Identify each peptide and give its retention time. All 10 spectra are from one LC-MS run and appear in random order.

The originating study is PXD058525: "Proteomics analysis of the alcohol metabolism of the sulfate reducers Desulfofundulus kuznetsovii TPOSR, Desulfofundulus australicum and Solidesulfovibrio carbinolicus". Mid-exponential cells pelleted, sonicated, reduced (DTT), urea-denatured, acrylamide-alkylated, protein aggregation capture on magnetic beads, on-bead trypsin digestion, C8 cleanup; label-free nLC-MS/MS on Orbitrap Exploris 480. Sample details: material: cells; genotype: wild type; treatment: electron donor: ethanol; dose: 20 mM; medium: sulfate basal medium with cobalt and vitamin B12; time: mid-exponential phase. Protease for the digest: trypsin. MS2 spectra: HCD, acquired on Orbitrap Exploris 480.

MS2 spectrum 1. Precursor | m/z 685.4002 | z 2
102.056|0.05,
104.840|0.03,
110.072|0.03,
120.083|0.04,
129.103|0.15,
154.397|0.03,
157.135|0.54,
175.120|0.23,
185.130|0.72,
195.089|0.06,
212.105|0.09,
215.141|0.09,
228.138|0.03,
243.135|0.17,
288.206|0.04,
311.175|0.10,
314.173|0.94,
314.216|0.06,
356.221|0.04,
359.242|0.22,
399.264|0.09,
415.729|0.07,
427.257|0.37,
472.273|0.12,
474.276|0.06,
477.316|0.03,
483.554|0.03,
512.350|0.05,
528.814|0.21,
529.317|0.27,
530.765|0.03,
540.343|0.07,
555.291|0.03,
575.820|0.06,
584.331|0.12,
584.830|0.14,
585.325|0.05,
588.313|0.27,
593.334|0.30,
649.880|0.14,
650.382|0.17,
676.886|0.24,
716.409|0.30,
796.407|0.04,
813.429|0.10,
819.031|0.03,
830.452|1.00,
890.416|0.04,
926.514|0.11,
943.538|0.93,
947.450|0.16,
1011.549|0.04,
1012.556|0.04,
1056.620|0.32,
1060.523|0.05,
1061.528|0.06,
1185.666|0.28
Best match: ALEILNKNDAIR 99%
Ions assigned:
y7: 830.45
b3: 314.17
y8: 943.54
b2: 185.13
a2: 157.14
b4: 427.26
y9: 1056.62
y6: 716.41
y10++: 593.33
y10: 1185.67
y9++ isotope: 529.32
y5: 588.31
p-NH3++: 676.89
y1: 175.12
y3: 359.24
y9++: 528.81
y11++ isotope: 650.38
internal-LE: 243.14
y11++: 649.88
y10-NH3++: 584.83
y10-H2O++: 584.33
y8++: 472.27
y8-NH3: 926.51
y7-NH3: 813.43
internal-LE-CO: 215.14
a4: 399.26
y7++: 415.73
b5: 540.34
y4: 474.28
immonium E: 102.06
a5: 512.35
y2: 288.21
b9 isotope: 1012.56
internal-LEI: 356.22
b9: 1011.55
internal-LN: 228.14
RT: 20.6 min

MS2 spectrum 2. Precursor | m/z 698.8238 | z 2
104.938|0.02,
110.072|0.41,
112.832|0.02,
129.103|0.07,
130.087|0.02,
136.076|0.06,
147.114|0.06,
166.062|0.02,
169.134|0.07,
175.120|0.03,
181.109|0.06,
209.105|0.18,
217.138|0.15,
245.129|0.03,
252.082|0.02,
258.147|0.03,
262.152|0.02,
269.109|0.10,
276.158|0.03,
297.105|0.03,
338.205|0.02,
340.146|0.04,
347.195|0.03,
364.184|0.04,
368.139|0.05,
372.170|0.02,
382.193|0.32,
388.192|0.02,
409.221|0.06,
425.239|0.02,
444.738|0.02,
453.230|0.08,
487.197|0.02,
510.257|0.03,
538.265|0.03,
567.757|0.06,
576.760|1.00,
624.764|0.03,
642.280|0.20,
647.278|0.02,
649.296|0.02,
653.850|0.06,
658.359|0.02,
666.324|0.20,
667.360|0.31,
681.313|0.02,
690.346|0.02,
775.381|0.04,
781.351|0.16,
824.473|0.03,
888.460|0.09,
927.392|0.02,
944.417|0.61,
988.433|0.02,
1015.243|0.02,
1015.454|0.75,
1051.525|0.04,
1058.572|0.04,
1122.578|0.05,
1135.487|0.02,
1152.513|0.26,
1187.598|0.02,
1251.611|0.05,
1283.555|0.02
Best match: IMHAYDQEFSR 99%
Ions assigned:
y9++: 576.76
y8: 1015.45
y7: 944.42
immonium H: 110.07
b3: 382.19
y9: 1152.51
y10++: 642.28
y5: 666.32
internal-HA: 209.11
y6: 781.35
a2: 217.14
internal-MH: 269.11
b4: 453.23
y9-H2O++: 567.76
internal-HA-CO: 181.11
y3: 409.22
immonium Y: 136.08
internal-MHA: 340.15
b3-H2O: 364.18
y1: 175.12
y4: 538.27
internal-HAYD: 487.20
y10: 1283.56
internal-HAY: 372.17
y2: 262.15
b9: 1135.49
b8: 988.43
y5-NH3: 649.30
y7-NH3: 927.39
Likely interfering peptide: M(+15.99)TRLEQIYAEK, charge 2, m/z 699.36; its peaks: y1 147.11, y2 276.16, y3 347.20, y4 510.26, b6 775.38, b7 888.46, b8 1051.53, b10 1251.61
RT: 16.6 min

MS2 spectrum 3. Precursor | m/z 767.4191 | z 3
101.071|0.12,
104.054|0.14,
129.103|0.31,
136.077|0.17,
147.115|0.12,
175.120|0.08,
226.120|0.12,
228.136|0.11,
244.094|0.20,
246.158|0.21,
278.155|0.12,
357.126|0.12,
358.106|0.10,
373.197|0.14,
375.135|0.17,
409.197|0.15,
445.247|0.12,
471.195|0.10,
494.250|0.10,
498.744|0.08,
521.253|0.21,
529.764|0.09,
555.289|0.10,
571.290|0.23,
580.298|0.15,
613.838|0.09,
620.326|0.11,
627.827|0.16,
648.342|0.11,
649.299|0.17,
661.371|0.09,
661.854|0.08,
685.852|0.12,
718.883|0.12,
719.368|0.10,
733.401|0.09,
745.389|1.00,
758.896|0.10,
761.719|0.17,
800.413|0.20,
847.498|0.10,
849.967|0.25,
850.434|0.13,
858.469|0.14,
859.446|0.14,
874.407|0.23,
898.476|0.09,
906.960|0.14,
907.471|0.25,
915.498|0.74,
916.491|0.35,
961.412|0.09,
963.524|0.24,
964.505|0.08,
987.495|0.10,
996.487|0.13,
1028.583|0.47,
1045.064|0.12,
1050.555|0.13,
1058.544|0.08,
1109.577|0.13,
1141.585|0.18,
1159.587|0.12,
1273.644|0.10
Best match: KNGFSDPQLATILGLPSSLDAR 99%
Ions assigned:
y7: 745.39
y9: 915.50
y10: 1028.58
b8: 874.41
b11-H2O++: 571.29
b10-NH3++: 521.25
y2: 246.16
b11-H2O: 1141.59
b6: 649.30
b12-H2O++: 627.83
b11++: 580.30
y7++: 373.20
y8: 858.47
b2-NH3: 226.12
immonium Q: 101.07
b11: 1159.59
y6: 648.34
b9++: 494.25
b9: 987.50
b10++: 529.76
y9-NH3: 898.48
y1: 175.12
b10: 1058.54
RT: 39.1 min

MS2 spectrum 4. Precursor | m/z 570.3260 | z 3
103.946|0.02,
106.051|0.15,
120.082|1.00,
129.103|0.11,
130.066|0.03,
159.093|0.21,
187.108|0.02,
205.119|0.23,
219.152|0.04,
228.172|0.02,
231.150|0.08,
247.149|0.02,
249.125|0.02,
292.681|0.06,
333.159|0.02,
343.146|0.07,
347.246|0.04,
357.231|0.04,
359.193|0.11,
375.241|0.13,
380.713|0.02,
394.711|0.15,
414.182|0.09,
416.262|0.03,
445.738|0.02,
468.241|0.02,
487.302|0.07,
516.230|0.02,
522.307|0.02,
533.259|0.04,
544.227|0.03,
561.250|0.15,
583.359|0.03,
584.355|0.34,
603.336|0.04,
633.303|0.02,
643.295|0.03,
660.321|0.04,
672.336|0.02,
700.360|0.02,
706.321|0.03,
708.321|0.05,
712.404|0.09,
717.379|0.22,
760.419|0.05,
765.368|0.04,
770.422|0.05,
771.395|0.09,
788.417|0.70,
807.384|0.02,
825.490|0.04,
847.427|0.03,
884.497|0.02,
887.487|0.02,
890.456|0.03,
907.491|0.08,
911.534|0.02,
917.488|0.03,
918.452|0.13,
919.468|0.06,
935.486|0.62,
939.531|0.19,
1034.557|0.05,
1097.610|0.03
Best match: RLIAEELNWPAVAAR 99%
Ions assigned:
y6: 584.36
immonium W: 159.09
b8: 939.53
b6: 712.40
y5: 487.30
y6++: 292.68
b4-NH3++: 219.15
b7: 825.49
y4: 416.26
b5: 583.36
a8: 911.53
RT: 30.2 min

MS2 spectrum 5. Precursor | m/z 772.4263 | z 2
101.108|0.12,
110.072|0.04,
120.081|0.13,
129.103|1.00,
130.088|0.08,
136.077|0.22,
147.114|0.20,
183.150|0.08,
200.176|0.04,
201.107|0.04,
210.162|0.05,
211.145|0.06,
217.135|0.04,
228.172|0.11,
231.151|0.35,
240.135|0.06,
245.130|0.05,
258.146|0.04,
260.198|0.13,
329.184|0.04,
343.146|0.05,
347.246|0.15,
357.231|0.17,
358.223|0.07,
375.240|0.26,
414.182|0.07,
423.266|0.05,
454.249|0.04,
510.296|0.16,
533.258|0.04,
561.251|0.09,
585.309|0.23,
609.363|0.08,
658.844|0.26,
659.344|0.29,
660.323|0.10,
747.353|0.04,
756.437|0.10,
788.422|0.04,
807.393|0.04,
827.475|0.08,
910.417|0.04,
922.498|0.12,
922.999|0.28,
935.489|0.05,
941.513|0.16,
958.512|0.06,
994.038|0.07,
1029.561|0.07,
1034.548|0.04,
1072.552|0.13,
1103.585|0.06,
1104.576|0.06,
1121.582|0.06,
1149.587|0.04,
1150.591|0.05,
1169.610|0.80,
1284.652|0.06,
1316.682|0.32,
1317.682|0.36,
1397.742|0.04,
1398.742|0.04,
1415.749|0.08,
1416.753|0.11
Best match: KVFPMNAFVSYLK 99%
Ions assigned:
y1-H2O: 129.10
y10: 1169.61
y11 isotope: 1317.68
y11: 1316.68
y11++ isotope: 659.34
b3: 375.24
y11++: 658.84
y10++: 585.31
immonium Y: 136.08
y1: 147.11
b3-H2O: 357.23
y8: 941.51
y4: 510.30
a3: 347.25
y2: 260.20
immonium F: 120.08
y9: 1072.55
a1: 101.11
b2: 228.17
y12 isotope: 1416.75
internal-PMNAFV: 660.32
y6: 756.44
internal-PMNAF: 561.25
y12: 1415.75
y1-NH3: 130.09
y5: 609.36
y7: 827.48
internal-PMNA: 414.18
b11: 1284.65
b10-NH3: 1104.58
b10: 1121.58
b2-NH3: 211.15
b10-H2O: 1103.59
b2-H2O: 210.16
internal-PMN: 343.15
internal-FP: 245.13
b8: 935.49
y3: 423.27
internal-FP-CO: 217.14
b9: 1034.55
b7: 788.42
a2: 200.18
y12-NH3: 1398.74
b12: 1397.74
RT: 34.2 min

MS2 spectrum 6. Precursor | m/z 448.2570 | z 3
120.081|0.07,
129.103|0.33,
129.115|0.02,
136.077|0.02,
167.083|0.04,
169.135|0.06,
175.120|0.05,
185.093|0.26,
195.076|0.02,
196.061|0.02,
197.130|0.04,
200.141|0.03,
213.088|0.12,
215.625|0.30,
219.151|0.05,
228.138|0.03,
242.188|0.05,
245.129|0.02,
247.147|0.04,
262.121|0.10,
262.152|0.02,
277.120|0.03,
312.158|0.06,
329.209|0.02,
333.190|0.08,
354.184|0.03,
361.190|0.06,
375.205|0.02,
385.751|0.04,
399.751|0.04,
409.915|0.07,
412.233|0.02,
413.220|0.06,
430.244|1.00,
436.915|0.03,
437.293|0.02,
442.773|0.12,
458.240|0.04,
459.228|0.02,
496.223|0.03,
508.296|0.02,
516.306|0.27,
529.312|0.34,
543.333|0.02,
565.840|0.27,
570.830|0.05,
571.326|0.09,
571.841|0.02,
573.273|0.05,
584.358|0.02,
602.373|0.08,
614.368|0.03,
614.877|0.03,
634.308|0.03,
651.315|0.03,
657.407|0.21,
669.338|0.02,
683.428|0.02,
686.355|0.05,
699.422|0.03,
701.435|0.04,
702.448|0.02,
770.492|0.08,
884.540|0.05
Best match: DPVFNLKVPASR 99%
Ions assigned:
y4: 430.24
y5: 529.31
y4++: 215.63
y10++: 565.84
y9++: 516.31
a2: 185.09
y6: 657.41
b2: 213.09
y8++: 442.77
internal-FN: 262.12
internal-PVFNL: 571.33
y7: 770.49
y3: 333.19
y11+++: 409.92
immonium F: 120.08
internal-PV-CO: 169.14
internal-VFN: 361.19
b3: 312.16
y4-NH3: 413.22
internal-VF-CO: 219.15
b6: 686.36
b5: 573.27
internal-LK: 242.19
y1: 175.12
y8: 884.54
internal-VF: 247.15
y7++: 385.75
internal-PVFN: 458.24
internal-PV: 197.13
internal-NL: 228.14
y11++: 614.37
internal-NL-CO: 200.14
internal-PVFNLK: 699.42
b4: 459.23
internal-FNL: 375.21
y2: 262.15
y6++: 329.21
y4-H2O: 412.23
y2-NH3: 245.13
immonium R: 129.12
b2-H2O: 195.08
RT: 25.1 min

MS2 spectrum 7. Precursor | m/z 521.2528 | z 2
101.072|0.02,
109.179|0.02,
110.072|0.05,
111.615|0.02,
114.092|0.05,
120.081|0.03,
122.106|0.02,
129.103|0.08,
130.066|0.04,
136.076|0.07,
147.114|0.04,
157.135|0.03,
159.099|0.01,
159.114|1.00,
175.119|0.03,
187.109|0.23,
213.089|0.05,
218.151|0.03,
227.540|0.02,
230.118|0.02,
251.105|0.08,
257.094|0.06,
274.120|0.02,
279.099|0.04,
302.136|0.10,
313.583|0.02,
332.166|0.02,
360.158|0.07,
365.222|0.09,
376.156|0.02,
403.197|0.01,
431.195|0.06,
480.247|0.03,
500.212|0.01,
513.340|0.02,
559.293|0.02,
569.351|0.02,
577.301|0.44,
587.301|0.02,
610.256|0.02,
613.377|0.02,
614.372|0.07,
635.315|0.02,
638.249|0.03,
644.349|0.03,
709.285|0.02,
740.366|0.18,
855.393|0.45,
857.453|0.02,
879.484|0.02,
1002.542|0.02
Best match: SVDYPDFAK 99%
Ions assigned:
a2: 159.11
y7: 855.39
y5: 577.30
b2: 187.11
y6: 740.37
b3: 302.14
y3: 365.22
internal-DY-CO: 251.11
y1-H2O: 129.10
internal-PDF: 360.16
immonium Y: 136.08
internal-PDFA: 431.20
internal-PD: 213.09
y1: 147.11
internal-DY: 279.10
immonium F: 120.08
y4: 480.25
y2: 218.15
y5-H2O: 559.29
internal-DYP: 376.16
RT: 22.3 min

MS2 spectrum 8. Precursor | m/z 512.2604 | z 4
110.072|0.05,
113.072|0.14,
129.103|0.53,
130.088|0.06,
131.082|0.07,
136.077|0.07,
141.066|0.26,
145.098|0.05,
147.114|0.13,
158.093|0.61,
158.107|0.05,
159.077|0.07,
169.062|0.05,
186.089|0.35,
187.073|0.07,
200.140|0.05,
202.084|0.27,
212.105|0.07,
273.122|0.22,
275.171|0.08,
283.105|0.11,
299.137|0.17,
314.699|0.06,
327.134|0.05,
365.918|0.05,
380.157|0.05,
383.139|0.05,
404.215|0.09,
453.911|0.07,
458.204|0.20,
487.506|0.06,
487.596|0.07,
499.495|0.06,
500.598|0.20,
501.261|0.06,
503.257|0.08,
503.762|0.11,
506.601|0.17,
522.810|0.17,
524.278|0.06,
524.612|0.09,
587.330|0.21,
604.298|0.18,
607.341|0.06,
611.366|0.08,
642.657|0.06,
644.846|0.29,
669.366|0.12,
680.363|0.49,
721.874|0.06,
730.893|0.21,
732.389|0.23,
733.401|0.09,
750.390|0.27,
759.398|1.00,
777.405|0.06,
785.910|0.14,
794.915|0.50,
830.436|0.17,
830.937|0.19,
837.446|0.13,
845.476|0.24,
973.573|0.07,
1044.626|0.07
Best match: NASNAAGTADEAKIKAEEGAK 99%
Ions assigned:
y15++: 759.40
a2: 158.09
y1-H2O: 129.10
y16++: 794.92
y13++: 680.36
b2: 186.09
y12++: 644.85
y15-H2O++: 750.39
internal-SN: 202.08
internal-AS-H2O: 141.07
y8: 845.48
y7: 732.39
b3: 273.12
y11++: 587.33
y14++: 730.89
b5: 458.20
y17++ isotope: 830.94
y6: 604.30
y17++: 830.44
y15+++: 506.60
y10++: 522.81
y16-H2O++: 785.91
y1: 147.11
y4: 404.22
y3: 275.17
y9: 973.57
internal-AD: 187.07
y13+++: 453.91
y14+++: 487.60
internal-AS-CO: 131.08
internal-AS: 159.08
y1-NH3: 130.09
b15++: 721.87
y2-H2O: 200.14
b2-NH3: 169.06
RT: 11.5 min

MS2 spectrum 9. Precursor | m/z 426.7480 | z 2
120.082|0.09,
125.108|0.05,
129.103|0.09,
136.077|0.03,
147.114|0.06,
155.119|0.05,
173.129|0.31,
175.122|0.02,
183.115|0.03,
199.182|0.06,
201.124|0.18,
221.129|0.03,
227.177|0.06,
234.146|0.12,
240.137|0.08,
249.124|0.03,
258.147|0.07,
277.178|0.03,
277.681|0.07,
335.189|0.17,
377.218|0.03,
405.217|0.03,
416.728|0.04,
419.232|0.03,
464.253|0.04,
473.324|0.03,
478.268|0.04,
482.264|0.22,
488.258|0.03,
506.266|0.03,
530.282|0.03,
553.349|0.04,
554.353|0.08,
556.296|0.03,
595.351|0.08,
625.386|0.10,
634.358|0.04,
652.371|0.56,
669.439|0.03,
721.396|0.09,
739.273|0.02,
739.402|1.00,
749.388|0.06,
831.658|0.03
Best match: LSGLFTSK 99%
Ions assigned:
y7: 739.40
y6: 652.37
a2: 173.13
y4: 482.26
b2: 201.12
y2: 234.15
y7-H2O: 721.40
y1-H2O: 129.10
immonium F: 120.08
b3-H2O: 240.14
y5: 595.35
b3: 258.15
y1: 147.11
y4-H2O: 464.25
y6-H2O: 634.36
internal-FT: 249.12
b2-H2O: 183.12
internal-FT-CO: 221.13
internal-SGLF: 405.22
internal-GLFT: 419.23
RT: 21.3 min

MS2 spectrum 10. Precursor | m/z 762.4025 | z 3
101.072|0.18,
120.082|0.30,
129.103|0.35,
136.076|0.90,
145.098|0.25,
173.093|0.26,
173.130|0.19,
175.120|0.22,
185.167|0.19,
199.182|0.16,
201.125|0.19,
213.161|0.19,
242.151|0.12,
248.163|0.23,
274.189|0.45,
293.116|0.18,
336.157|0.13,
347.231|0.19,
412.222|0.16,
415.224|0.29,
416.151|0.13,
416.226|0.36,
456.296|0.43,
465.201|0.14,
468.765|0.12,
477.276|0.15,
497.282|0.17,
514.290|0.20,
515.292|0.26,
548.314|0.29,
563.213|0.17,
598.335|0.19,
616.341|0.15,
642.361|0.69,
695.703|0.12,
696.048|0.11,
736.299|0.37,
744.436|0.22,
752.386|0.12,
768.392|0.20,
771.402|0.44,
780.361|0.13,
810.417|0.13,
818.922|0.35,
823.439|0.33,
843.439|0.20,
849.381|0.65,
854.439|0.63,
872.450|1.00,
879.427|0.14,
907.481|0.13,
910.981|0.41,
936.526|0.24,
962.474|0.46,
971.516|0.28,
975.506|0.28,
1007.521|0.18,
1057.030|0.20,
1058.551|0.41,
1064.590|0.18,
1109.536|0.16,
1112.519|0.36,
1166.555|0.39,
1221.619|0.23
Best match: VLAENGPAALQYSVTEGEPALR 99%
Ions assigned:
y8: 872.45
immonium Y: 136.08
y6: 642.36
y8-H2O: 854.44
y7: 771.40
y4: 456.30
y10: 1058.55
b9: 823.44
y9: 971.52
b10: 936.53
y11: 1221.62
y1: 175.12
a2: 185.17
b2: 213.16
immonium Q: 101.07
b11: 1064.59
Likely interfering peptide: TAYELATGETLQKVDFEDVR, charge 3, m/z 762.38; its peaks: b2 173.09, y2 274.19, b3 336.16, b4 465.20, y6 780.36, y7 879.43, y8 1007.52
RT: 30.5 min